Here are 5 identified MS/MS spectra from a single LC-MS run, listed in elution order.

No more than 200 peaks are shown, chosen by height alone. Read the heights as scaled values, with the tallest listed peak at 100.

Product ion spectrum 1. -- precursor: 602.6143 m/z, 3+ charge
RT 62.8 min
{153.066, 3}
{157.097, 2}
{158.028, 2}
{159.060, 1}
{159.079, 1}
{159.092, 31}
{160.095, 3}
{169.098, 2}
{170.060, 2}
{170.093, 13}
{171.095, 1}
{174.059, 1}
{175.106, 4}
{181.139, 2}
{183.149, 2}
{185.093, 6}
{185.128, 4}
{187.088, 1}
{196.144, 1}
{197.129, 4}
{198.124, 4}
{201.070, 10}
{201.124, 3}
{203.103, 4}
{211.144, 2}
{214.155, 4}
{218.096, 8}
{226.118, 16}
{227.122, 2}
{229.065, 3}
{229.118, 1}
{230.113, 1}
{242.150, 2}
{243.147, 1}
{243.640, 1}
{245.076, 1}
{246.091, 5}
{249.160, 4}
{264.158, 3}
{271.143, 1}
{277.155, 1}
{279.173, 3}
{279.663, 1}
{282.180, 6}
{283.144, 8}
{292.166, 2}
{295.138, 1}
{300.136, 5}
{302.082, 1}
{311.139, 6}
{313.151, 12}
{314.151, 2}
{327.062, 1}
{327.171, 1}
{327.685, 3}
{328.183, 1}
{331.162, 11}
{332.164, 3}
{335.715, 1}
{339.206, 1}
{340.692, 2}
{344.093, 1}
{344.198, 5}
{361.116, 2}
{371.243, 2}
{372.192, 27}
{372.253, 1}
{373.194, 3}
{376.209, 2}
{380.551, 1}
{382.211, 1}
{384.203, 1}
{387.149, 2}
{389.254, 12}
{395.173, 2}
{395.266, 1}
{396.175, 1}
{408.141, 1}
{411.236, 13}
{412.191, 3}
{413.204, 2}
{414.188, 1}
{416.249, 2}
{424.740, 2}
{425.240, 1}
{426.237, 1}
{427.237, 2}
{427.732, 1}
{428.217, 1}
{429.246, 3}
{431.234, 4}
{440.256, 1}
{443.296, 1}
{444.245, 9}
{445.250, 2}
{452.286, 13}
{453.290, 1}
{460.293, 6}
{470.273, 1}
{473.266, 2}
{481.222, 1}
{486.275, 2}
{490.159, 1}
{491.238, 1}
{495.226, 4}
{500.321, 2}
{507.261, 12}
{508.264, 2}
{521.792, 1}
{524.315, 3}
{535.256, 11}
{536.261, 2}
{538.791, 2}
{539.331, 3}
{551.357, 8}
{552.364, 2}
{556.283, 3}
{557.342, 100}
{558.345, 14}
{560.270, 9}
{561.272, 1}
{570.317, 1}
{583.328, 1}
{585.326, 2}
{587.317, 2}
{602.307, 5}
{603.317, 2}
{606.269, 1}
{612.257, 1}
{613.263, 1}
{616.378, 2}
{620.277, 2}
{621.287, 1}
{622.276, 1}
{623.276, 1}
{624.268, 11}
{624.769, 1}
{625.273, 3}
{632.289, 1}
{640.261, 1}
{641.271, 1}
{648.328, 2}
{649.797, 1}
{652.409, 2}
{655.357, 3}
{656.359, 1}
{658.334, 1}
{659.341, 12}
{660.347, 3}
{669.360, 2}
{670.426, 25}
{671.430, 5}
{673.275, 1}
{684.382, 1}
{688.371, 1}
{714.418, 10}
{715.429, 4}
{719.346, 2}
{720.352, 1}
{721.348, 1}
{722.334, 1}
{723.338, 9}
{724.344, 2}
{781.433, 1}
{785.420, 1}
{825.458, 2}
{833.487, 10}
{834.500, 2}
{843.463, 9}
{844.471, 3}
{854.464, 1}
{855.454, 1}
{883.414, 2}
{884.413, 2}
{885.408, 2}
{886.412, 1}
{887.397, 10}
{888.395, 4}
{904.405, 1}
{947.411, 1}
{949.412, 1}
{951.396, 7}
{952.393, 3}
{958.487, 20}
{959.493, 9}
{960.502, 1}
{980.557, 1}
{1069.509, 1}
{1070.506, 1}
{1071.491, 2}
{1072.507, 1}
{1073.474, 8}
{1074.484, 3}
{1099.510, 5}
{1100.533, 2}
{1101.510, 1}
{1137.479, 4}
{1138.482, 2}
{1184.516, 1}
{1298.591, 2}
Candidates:
- TTQIPQWC[+125.0477]VEYM[+15.9949]R[+10.0083] (confidence 0.90)
Fragment assignments: [(159.092, "immonium W"), (659.341, "y5-CH4SO"), (313.151, "b3-H2O"), (331.162, "b3"), (624.268, "y4"), (887.397, "y6-CH4SO"), (560.270, "y4-CH4SO"), (723.338, "y5"), (444.245, "b4"), (1073.474, "y7-CH4SO"), (951.396, "y6"), (185.093, "b2-H2O"), (185.128, "y1"), (175.106, "a2"), (495.226, "y3"), (1137.479, "y7"), (888.395, "y6-CH4SO isotope"), (203.103, "b2"), (1074.484, "y7-CH4SO isotope"), (952.393, "y6 isotope"), (160.095, "immonium W isotope"), (332.164, "b3 isotope"), (660.347, "y5-CH4SO isotope"), (625.273, "y4 isotope"), (314.151, "y2-H2O"), (416.249, "a4"), (445.250, "b4 isotope"), (724.344, "y5 isotope"), (1138.482, "y7 isotope"), (1298.591, "y9-CH4SO"), (669.360, "b6"), (426.237, "b4-H2O"), (561.272, "y4-CH4SO isotope")]

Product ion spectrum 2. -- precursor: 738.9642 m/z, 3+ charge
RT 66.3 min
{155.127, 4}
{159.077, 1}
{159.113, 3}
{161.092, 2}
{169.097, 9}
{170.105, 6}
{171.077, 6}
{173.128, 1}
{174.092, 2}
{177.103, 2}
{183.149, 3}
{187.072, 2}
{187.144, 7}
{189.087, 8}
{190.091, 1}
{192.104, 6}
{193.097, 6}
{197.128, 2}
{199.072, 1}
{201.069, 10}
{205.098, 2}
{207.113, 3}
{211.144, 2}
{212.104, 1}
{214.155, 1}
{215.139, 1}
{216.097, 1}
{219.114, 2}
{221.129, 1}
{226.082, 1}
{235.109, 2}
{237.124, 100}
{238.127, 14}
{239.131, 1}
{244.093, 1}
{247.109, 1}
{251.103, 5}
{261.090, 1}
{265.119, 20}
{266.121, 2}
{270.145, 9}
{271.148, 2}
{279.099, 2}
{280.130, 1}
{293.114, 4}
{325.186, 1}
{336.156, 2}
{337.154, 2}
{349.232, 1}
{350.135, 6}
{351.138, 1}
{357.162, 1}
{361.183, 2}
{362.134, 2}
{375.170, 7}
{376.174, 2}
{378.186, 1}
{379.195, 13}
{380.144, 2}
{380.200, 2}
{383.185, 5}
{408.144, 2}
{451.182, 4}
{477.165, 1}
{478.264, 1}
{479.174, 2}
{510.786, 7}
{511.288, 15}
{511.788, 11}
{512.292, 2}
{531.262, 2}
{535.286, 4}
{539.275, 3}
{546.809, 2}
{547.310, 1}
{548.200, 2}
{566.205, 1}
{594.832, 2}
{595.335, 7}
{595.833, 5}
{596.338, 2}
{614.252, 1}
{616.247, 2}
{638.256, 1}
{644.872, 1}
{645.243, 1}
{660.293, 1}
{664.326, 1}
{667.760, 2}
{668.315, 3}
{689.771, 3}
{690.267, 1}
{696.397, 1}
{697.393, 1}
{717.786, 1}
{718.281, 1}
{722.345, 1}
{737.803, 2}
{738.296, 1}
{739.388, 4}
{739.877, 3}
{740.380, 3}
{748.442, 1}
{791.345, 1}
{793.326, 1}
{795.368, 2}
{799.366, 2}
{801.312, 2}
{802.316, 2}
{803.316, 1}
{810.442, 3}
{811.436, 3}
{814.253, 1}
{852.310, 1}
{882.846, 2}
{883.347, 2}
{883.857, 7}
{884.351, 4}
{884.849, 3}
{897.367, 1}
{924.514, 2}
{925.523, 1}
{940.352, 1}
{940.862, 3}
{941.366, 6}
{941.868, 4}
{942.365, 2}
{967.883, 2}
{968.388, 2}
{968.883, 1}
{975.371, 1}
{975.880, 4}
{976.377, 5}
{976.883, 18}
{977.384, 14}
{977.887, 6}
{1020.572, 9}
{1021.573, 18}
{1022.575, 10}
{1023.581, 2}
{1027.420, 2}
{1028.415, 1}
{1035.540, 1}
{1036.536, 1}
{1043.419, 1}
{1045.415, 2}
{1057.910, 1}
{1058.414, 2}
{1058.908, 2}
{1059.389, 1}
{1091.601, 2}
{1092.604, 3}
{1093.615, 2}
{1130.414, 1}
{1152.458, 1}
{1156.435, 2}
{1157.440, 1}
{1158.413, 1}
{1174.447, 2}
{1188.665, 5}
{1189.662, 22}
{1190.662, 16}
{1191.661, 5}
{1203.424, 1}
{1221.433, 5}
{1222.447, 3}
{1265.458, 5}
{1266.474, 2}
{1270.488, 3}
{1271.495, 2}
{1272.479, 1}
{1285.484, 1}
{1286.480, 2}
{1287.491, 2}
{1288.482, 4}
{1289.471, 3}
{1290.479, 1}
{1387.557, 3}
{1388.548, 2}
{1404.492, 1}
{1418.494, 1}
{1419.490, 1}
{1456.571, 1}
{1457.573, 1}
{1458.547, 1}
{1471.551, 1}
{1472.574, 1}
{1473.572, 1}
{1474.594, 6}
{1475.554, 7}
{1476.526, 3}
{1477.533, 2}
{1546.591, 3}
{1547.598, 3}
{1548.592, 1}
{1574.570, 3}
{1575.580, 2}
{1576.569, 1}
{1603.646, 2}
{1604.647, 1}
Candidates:
- TYADYESVNEC[+125.0477]M[+15.9949]EGVC[+125.0477]K[+8.0142] (confidence 0.85)
Fragment assignments: [(237.124, "a2"), (265.119, "b2"), (238.127, "a2 isotope"), (270.145, "y4 2+"), (350.135, "YAD internal"), (383.185, "y2"), (976.377, "y15 2+ isotope"), (975.880, "y15 2+"), (155.127, "y1"), (451.182, "b4"), (539.275, "y4"), (668.315, "y5"), (266.121, "b2 isotope"), (479.174, "ADYE internal"), (336.156, "b3"), (1286.480, "y9"), (883.347, "y13 2+ isotope"), (801.312, "y12 2+"), (1287.491, "y9 isotope"), (362.134, "YES-H2O internal"), (882.846, "y13 2+"), (380.144, "YES internal"), (940.352, "y14 2+"), (1472.574, "y11"), (1473.572, "y11 isotope"), (614.252, "b5"), (247.109, "b2-H2O"), (239.131, "a2 2nd isotope"), (351.138, "YAD internal isotope"), (1043.419, "b9")]

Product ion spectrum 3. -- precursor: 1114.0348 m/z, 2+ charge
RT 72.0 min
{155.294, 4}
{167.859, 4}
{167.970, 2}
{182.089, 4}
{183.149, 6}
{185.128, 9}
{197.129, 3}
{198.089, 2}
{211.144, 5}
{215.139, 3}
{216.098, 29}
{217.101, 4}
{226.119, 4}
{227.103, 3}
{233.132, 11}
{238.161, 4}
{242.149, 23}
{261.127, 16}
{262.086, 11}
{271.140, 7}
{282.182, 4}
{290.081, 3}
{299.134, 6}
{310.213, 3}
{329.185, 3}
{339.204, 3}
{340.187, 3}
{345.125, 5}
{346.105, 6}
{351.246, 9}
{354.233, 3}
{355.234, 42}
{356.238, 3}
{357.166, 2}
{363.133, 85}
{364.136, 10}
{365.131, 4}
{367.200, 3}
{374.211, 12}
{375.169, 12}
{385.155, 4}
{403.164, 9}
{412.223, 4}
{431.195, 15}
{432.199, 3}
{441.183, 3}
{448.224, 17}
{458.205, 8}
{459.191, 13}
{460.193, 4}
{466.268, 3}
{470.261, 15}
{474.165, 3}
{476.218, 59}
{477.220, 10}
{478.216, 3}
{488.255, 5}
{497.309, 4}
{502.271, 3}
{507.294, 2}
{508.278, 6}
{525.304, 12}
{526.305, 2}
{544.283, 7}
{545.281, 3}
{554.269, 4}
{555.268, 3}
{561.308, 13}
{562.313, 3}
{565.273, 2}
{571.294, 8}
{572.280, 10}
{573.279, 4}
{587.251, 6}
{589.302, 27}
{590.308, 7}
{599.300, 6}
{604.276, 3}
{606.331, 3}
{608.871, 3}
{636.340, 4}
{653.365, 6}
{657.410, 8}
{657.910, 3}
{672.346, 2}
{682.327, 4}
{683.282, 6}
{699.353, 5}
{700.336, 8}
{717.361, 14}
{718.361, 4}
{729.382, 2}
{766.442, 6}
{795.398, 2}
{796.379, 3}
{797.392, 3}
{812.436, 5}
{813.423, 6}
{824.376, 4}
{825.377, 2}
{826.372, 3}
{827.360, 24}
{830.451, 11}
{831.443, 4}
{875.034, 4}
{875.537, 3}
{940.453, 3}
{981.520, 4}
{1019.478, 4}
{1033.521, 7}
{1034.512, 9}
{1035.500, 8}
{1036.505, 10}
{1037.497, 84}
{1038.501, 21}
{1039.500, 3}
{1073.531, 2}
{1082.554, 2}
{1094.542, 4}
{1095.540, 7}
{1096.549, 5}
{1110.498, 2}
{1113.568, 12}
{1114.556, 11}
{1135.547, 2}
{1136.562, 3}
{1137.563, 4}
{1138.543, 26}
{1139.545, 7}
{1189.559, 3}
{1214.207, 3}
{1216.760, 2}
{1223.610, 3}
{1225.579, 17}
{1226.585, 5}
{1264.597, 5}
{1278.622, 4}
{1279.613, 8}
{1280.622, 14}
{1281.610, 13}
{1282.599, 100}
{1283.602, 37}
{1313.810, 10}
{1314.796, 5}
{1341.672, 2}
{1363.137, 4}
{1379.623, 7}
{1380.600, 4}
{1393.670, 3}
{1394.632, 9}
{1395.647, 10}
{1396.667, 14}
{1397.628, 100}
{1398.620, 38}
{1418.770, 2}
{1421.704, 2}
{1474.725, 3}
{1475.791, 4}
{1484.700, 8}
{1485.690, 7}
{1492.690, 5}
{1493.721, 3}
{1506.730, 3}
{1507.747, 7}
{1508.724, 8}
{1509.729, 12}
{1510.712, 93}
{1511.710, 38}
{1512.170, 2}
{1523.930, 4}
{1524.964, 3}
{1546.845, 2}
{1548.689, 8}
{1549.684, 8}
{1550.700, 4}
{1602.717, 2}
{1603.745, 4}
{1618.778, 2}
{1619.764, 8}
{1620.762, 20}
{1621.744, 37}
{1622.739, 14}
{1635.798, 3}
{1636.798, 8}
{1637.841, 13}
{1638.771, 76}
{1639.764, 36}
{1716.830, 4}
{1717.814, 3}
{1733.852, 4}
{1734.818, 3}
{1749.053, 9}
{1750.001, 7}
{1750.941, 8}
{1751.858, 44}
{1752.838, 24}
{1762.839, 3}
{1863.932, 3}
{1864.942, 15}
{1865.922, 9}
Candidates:
- TNM[+15.9949]LLQLDGSTPIC[+125.0477]EDIGR[+10.0083] (confidence 0.90)
Fragment assignments: [(1397.628, "y12"), (1282.599, "y11"), (1510.712, "y13"), (363.133, "b3"), (1037.497, "y8"), (1638.771, "y14"), (476.218, "b4"), (1751.858, "y15"), (355.234, "y3"), (1511.710, "y13 isotope"), (1398.620, "y12 isotope"), (1283.602, "y11 isotope"), (1621.744, "y14-NH3"), (1639.764, "y14 isotope"), (216.098, "b2"), (589.302, "b5"), (1138.543, "y9"), (827.360, "y6"), (242.149, "y2"), (1038.501, "y8 isotope"), (1620.762, "y14-H2O"), (448.224, "a4"), (1225.579, "y10"), (261.127, "M[+15.9949]L internal"), (470.261, "y4"), (1864.942, "y16"), (717.361, "b6"), (1622.739, "y14-NH3 isotope"), (561.308, "a5"), (459.191, "b4-NH3"), (374.211, "M[+15.9949]LL internal"), (375.169, "NM[+15.9949]L internal"), (525.304, "b5-CH4SO"), (233.132, "M[+15.9949]L-CO internal"), (830.451, "b7"), (262.086, "NM[+15.9949] internal"), (572.280, "b5-NH3"), (364.136, "b3 isotope"), (477.220, "b4 isotope"), (185.128, "y1"), (700.336, "b6-NH3"), (571.294, "b5-H2O"), (458.205, "b4-H2O"), (590.308, "b5 isotope"), (1379.623, "y12-H2O"), (1139.545, "y9 isotope"), (813.423, "b7-NH3"), (183.149, "PI-CO internal"), (653.365, "b6-CH4SO"), (599.300, "y5"), (766.442, "b7-CH4SO"), (346.105, "b3-NH3"), (299.134, "b3-CH4SO"), (699.353, "b6-H2O"), (1226.585, "y10 isotope"), (211.144, "PI internal"), (345.125, "b3-H2O"), (488.255, "NM[+15.9949]LL internal"), (1264.597, "y11-H2O"), (812.436, "b7-H2O"), (1492.690, "y13-H2O"), (1733.852, "y15-H2O"), (718.361, "b6 isotope"), (1380.600, "y12-NH3"), (412.223, "b4-CH4SO"), (460.193, "b4-NH3 isotope"), (573.279, "b5-NH3 isotope"), (217.101, "b2 isotope"), (562.313, "a5 isotope"), (940.453, "y7"), (502.271, "M[+15.9949]LLQ internal"), (1734.818, "y15-NH3"), (1039.500, "y8 2nd isotope"), (356.238, "y3 isotope"), (198.089, "b2-H2O"), (526.305, "b5-CH4SO isotope")]

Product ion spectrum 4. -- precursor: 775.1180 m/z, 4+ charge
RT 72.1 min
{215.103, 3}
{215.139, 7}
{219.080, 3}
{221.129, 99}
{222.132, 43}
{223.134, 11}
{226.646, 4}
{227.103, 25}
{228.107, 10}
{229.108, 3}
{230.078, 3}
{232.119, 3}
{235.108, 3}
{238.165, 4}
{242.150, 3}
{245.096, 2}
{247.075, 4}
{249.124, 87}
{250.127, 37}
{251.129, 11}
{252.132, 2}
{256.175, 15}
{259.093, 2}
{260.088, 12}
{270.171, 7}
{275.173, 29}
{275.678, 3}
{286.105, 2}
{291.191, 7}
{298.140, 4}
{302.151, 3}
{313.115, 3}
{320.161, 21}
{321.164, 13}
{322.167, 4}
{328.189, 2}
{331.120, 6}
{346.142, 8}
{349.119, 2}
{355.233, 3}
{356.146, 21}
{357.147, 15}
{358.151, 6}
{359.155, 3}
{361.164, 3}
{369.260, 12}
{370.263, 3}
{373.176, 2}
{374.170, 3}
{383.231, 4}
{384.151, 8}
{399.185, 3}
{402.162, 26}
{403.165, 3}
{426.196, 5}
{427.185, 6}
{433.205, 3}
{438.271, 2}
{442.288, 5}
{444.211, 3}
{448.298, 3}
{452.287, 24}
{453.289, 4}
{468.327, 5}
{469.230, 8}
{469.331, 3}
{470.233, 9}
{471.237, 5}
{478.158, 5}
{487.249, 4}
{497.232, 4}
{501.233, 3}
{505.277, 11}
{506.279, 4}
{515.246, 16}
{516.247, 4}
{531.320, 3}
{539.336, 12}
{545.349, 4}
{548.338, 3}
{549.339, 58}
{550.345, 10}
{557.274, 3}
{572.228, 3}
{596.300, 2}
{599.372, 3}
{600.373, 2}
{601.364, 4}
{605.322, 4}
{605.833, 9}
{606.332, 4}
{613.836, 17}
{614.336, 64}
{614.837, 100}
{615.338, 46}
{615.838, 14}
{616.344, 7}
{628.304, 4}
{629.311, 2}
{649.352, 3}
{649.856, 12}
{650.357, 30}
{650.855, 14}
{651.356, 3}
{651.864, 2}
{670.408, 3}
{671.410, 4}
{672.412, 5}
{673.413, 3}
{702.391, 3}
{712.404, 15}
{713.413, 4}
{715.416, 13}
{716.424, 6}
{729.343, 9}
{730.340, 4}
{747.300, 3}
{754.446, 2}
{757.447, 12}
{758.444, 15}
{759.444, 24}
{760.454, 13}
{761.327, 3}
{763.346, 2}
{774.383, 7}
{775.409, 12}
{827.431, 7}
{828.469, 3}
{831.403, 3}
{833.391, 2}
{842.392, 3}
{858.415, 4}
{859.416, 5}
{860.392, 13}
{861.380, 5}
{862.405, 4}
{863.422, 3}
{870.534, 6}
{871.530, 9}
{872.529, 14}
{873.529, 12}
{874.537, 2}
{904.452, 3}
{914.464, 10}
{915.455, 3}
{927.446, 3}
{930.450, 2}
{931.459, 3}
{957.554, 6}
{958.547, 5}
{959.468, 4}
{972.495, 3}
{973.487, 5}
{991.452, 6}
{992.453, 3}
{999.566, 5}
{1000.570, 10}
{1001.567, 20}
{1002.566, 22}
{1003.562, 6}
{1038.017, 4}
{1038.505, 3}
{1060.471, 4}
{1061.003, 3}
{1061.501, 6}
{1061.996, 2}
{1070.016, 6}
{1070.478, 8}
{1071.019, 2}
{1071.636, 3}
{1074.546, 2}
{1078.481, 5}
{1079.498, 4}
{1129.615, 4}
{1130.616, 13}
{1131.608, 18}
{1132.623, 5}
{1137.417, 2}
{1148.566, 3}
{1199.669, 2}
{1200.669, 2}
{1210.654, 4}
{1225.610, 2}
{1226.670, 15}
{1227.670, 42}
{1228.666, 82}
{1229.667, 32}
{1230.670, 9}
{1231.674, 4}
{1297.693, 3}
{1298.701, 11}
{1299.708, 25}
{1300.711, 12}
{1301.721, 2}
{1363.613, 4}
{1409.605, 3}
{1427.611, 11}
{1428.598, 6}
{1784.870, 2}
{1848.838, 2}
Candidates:
- SGDAAIVDMVPGK[+8.0142]PM[+15.9949]C[+125.0477]VESFSDYPPLGR[+10.0083] (confidence 0.85)
Fragment assignments: [(549.339, "y5"), (275.173, "y5 2+"), (402.162, "b5"), (452.287, "y4"), (515.246, "b6"), (712.404, "y6"), (860.392, "b9"), (260.088, "b3"), (914.464, "y8"), (550.345, "y5 isotope"), (729.343, "b8"), (384.151, "b5-H2O"), (827.431, "y7"), (331.120, "b4"), (1061.501, "y18-NH3 2+"), (1070.016, "y18 2+"), (487.249, "a6"), (713.413, "y6 isotope"), (453.289, "y4 isotope"), (497.232, "b6-H2O"), (226.646, "y4 2+"), (1363.613, "b25-NH3 2+"), (730.340, "b8 isotope"), (516.247, "b6 isotope"), (374.170, "a5"), (1061.003, "y18-H2O 2+"), (1148.566, "y10"), (313.115, "b4-H2O"), (242.150, "y2"), (1038.505, "b11-H2O"), (403.165, "b5 isotope"), (355.233, "y3"), (596.300, "b7-H2O"), (1848.838, "y15"), (1061.996, "y18-NH3 2+ isotope")]

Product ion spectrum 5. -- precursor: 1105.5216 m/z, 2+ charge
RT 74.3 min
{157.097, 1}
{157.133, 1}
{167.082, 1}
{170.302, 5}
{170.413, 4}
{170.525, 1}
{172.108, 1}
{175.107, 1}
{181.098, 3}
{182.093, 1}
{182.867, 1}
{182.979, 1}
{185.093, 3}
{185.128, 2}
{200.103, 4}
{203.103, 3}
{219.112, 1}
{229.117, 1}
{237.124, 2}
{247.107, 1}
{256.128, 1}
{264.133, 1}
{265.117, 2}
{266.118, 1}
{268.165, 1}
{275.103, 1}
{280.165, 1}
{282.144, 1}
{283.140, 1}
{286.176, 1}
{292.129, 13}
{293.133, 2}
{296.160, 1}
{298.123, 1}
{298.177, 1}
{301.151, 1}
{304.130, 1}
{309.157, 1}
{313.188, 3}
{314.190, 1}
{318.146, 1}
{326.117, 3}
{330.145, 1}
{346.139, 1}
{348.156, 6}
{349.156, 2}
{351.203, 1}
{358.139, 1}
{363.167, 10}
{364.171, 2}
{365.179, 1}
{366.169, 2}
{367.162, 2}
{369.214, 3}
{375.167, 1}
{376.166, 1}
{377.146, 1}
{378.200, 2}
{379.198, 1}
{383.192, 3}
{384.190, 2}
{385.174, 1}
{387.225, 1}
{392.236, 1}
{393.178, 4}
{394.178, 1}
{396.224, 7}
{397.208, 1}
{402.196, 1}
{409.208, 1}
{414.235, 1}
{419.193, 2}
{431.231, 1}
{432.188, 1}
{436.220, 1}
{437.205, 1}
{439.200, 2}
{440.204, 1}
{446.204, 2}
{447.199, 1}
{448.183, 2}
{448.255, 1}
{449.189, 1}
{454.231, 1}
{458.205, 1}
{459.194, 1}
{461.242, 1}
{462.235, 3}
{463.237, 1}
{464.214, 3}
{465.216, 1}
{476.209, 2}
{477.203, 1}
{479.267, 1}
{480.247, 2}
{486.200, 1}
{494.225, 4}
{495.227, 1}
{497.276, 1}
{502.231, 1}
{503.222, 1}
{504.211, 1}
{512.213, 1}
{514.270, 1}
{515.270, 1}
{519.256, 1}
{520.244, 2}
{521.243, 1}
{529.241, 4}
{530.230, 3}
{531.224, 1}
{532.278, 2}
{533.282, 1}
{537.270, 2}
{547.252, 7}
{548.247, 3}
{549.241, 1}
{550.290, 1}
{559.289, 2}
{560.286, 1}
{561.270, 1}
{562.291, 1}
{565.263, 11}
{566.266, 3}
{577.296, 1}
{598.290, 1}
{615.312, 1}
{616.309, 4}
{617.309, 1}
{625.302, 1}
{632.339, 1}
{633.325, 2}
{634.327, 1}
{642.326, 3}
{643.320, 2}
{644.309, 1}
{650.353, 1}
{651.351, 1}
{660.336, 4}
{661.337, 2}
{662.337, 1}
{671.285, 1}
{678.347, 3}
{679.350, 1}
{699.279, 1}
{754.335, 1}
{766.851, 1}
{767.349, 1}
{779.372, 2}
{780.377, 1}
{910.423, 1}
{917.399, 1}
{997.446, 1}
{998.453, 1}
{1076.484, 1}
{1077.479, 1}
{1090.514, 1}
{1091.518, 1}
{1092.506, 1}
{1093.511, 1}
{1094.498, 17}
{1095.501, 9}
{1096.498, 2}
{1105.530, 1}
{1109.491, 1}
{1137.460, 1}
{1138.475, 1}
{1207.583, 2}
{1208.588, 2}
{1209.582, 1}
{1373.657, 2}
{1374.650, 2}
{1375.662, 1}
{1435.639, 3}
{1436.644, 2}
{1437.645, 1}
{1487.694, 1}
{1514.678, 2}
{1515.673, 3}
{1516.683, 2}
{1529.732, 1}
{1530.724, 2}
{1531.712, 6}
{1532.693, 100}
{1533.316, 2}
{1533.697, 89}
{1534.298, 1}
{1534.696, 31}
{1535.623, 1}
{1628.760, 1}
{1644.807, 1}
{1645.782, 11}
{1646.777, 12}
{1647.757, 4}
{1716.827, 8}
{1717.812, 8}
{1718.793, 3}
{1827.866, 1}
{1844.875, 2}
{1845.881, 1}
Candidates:
- TTYQALPC[+125.0477]LPSMYGYPNR[+10.0083] (confidence 0.90)
Fragment assignments: [(1532.693, "y12"), (1533.697, "y12 isotope"), (1534.696, "y12 2nd isotope"), (1094.498, "y9"), (292.129, "YQ internal"), (1646.777, "y13 isotope"), (1645.782, "y13"), (565.263, "b5"), (363.167, "YQA internal"), (1095.501, "y9 isotope"), (1716.827, "y14"), (547.252, "b5-H2O"), (396.224, "y3"), (348.156, "b3-H2O"), (660.336, "b6-H2O"), (494.225, "b4"), (200.103, "QA internal"), (393.178, "TYQ internal"), (616.309, "y5"), (1435.639, "y11"), (313.188, "QAL internal"), (566.266, "b5 isotope"), (1515.673, "y12-NH3"), (464.214, "TYQA internal"), (326.117, "PC[+125.0477] internal"), (203.103, "b2"), (185.093, "b2-H2O"), (678.347, "b6"), (1207.583, "y10"), (185.128, "y1"), (779.372, "y6"), (439.200, "LPC[+125.0477] internal"), (1436.644, "y11 isotope"), (1514.678, "y12-H2O"), (237.124, "TY-CO internal"), (1096.498, "y9 2nd isotope"), (265.117, "TY internal"), (293.133, "YQ internal isotope"), (537.270, "a5"), (559.289, "y4"), (661.337, "b6-H2O isotope"), (1208.588, "y10 isotope"), (366.169, "b3"), (1516.683, "y12-NH3 isotope"), (364.171, "YQA internal isotope"), (349.156, "b3-H2O isotope"), (1844.875, "y15"), (375.167, "YPN internal"), (175.107, "a2"), (650.353, "a6"), (1845.881, "y15 isotope"), (280.165, "LPS-H2O internal"), (298.123, "PC[+125.0477]-CO internal"), (1076.484, "y9-H2O"), (379.198, "y3-NH3"), (767.349, "y12 2+ isotope"), (679.350, "b6 isotope"), (318.146, "GYP internal"), (766.851, "y12 2+"), (617.309, "y5 isotope"), (997.446, "y8"), (495.227, "b4 isotope"), (394.178, "TYQ internal isotope"), (699.279, "PSMYGY internal"), (172.108, "QA-CO internal"), (247.107, "TY-H2O internal"), (1437.645, "y11 2nd isotope"), (282.144, "y2-NH3"), (298.177, "LPS internal"), (1077.479, "y9-H2O isotope"), (465.216, "TYQA internal isotope"), (440.204, "LPC[+125.0477] internal isotope"), (651.351, "a6 isotope"), (314.190, "QAL internal isotope"), (780.377, "y6 isotope"), (432.188, "GYPN internal"), (266.118, "TY internal isotope"), (1628.760, "y13-NH3"), (998.453, "y8 isotope"), (264.133, "YQ-CO internal"), (662.337, "b6-H2O 2nd isotope"), (1209.582, "y10 2nd isotope"), (477.203, "b4-NH3")]

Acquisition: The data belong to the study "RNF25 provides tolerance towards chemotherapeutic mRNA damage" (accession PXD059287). Taxon: Homo sapiens. The study asks how cells tolerate RNA damage caused by the chemotherapeutic nucleoside analogue azacytidine, and identifies RNF25 as a resistance factor and GCN1/GCN2 as mediators of the integrated stress response. Triple-SILAC-labelled HAP1 cells of different genotypes (control AAVS, RNF25, GCN1 or GCN2 knockout) were treated with cytidine or azacytidine for 4 hours. Labels were pooled, and ubiquitylome (diGly) and phosphoproteome enrichments were analysed. SILAC HAP1 lysates (RIPA, 500 mM NaCl, sonication) pooled 1:1:1, acetone precipitated, trypsin digested; diGly antibody or TiO2 enrichment, SCX fractionation, StageTips; nanoLC C18 55 cm, DDA top15 HCD on Orbitrap. Experimental condition: strain: HAP1; material: cells; dose: 5 µM; time: 4 hours; extract: diGly (ubiquitin remnant) peptide enrichment. The protease here was trypsin. The mass spectrometer used was Q Exactive Plus, with HCD as the fragmentation method.